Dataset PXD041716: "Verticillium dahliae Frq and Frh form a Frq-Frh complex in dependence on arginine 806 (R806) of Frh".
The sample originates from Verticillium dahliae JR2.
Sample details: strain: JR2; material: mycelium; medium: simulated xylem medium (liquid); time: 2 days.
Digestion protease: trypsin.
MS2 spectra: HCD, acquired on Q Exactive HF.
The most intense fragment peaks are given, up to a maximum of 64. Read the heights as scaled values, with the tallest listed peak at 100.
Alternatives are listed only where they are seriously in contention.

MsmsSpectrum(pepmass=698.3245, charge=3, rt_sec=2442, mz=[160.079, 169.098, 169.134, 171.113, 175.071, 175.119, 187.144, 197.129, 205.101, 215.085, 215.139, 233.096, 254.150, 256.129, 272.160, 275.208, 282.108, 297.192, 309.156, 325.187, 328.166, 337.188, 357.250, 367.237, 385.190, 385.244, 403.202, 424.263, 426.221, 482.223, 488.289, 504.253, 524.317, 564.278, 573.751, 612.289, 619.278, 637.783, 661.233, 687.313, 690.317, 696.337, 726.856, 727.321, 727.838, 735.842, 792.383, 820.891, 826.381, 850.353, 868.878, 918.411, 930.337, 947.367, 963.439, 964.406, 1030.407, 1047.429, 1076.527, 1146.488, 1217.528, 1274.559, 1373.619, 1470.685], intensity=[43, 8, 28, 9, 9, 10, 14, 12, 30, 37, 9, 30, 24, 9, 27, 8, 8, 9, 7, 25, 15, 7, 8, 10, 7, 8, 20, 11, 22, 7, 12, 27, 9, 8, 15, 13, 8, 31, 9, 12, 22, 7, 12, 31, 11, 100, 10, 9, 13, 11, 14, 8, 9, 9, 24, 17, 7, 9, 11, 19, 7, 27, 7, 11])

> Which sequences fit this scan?
#1 SVAVDDDTDVIHVDADHNR: 99%

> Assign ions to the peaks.
y3-NH3++ (205.101), y8 (963.439), y3 (426.221), y15++ (868.878), y5 (612.289), y7 (826.381), y9 (1076.527), y1 (175.119), b2-H2O (169.098), y16++ (918.411), y12++ (696.337), y8++ (482.223)